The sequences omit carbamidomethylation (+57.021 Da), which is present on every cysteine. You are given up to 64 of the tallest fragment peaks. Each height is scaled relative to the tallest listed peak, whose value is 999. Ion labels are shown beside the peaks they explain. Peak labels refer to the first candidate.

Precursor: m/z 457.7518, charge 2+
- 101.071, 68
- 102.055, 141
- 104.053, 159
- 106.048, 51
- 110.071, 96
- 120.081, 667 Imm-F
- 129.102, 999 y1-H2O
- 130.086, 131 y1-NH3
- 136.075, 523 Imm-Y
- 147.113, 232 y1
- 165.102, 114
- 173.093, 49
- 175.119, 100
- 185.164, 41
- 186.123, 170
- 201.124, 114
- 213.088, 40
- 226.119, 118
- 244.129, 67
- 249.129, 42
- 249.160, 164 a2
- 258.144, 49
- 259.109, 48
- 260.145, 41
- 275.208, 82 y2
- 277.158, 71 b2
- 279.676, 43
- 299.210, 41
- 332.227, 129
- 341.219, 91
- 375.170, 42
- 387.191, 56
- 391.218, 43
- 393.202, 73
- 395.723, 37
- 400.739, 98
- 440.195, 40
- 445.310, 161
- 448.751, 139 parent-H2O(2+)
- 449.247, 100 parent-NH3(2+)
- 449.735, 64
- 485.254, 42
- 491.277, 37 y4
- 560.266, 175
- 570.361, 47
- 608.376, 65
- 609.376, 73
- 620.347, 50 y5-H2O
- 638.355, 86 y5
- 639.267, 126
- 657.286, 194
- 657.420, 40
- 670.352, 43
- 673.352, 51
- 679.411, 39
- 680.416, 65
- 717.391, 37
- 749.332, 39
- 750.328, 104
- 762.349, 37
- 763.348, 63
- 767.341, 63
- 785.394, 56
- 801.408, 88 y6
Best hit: IYFTDKK (95%)
Mods: none | Monoisotopic mass: 913.4909 Da | Share of listed intensity explained: 47% | Bond coverage: 5 of 6 | Precursor neutral mass: 913.489 Da
Probable second peptide in the scan: MKETAEAYLGKK (3+, m/z 456.91): 332.227 = y3, 445.310 = y4, 608.376 = y5, 679.411 = y6

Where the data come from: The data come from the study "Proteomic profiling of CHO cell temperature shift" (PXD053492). Species sampled: Cricetulus griseus. The sample: strain: CHO-K1 (monoclonal antibody producing); material: cells; medium: SFM-II; treatment: 37 °C (no shift). The proteins underwent trypsin digestion. Spectra were acquired by HCD fragmentation; the instrument was Orbitrap Eclipse.